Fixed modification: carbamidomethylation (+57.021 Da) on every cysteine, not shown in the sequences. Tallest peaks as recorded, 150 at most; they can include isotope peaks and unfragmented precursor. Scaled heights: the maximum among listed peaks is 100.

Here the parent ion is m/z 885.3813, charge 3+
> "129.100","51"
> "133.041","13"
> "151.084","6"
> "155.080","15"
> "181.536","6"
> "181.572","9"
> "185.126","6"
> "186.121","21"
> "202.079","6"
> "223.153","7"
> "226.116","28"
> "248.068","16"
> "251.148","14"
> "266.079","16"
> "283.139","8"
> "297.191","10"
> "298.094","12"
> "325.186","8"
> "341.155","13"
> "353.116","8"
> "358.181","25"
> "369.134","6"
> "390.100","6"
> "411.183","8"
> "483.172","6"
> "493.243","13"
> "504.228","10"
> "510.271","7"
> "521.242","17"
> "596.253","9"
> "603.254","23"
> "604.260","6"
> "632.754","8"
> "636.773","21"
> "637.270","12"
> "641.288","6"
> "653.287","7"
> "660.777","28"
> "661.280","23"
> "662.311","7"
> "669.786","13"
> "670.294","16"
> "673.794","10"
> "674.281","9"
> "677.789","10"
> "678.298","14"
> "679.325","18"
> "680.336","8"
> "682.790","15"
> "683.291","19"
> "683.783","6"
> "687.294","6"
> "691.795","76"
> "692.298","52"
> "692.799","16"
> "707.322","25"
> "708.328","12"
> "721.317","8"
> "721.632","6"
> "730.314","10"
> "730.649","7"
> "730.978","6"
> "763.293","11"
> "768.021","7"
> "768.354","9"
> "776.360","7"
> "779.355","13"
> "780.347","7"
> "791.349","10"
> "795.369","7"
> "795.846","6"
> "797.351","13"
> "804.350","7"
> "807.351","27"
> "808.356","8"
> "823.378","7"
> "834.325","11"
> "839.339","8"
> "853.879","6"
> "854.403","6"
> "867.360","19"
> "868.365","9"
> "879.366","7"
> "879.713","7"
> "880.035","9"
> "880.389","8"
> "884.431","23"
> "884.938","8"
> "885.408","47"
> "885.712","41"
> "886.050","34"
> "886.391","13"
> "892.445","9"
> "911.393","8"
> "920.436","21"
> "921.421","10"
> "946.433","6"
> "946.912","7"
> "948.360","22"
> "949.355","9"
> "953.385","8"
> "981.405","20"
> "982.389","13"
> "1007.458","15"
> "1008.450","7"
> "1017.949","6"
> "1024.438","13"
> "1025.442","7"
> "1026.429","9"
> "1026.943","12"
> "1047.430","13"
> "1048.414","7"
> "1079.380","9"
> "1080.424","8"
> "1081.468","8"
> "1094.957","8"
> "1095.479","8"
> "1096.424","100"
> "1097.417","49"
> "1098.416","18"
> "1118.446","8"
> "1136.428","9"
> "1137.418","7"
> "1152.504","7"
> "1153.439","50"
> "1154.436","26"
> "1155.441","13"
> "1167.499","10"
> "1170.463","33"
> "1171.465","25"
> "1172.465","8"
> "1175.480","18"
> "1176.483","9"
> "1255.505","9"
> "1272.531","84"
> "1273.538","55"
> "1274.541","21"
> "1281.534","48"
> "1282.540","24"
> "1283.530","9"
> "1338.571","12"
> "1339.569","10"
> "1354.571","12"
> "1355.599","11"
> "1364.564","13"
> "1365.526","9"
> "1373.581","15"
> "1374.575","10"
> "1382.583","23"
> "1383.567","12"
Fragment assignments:
266.08 → y2+
353.12 → y3+
603.25 → y5+
763.29 → y6+
834.33 → y7+
948.36 → y8+
1047.43 → y9+
1118.45 → y10+
1175.48 → y11+
1272.53 → y12+
636.77 → y12++
1373.58 → y13+
687.29 → y13++
202.08 → b2+
358.18 → b3+
521.24 → b4+
707.32 → b5+
867.36 → b6+
981.41 → b7+
1096.42 → b8+
1153.44 → b9+
1281.53 → b10+
1382.58 → b11+
691.80 → b11++
804.35 → b14++
853.88 → b15++
946.43 → b17++
1026.43 → b18++
1094.96 → b19++
248.07 → y2-H2O+
1255.51 → y12-NH3+
678.30 → y13-H2O++
341.16 → b3-NH3+
1079.38 → b8-NH3+
1136.43 → b9-NH3+
632.75 → b10-NH3++
1364.56 → b11-H2O+
682.79 → b11-H2O++
683.29 → b11-NH3++
795.85 → b14-NH3++
679.33 → a5+
879.37 → precursor-H2O+++
879.71 → precursor-NH3+++
155.08 → int. PG
186.12 → int. GK
223.15 → int. HL-CO
226.12 → int. PGA
251.15 → int. HL
298.09 → int. CH
325.19 → int. PGAV
369.13 → int. ACH
483.17 → int. NACH
133.04 → C(cam) immonium
604.26 → y5+ 13C
637.27 → y12++ 13C
692.30 → b11++ 13C
692.80 → b11++ 13C2
708.33 → b5+ 13C
868.37 → b6+ 13C
949.36 → y8+ 13C
1154.44 → b9+ 13C
1155.44 → b9+ 13C2
1176.48 → y11+ 13C
1273.54 → y12+ 13C
1274.54 → y12+ 13C2
1282.54 → b10+ 13C
1374.58 → y13+ 13C
Candidates, best first:
#1 NSRYWCNDGKTPGAVNACHLSCS | high, 99%
Calculated monoisotopic mass: 2653.1220 Da
Matched intensity: 55%
Backbone bonds with an ion: 20 of 22
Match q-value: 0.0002
Protein: Lysozyme C (LYZ, P61626)
Protein positions: 78-100

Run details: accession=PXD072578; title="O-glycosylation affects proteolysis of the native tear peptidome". Sample organism: Homo sapiens. Endogenous (native) tear fluid peptides were profiled to characterise circulating O-glycopeptides and how O-glycan proximity affects proteolytic cleavage. Tear fluid from two individual donors and one pooled sample was analysed label-free without enzymatic digestion. Conditions of this sample: material: tear fluid; extract: endogenous peptides (10 kDa filtrate). Enzyme: none (no digestion step). MS instrument: Orbitrap Eclipse | fragmentation: HCD.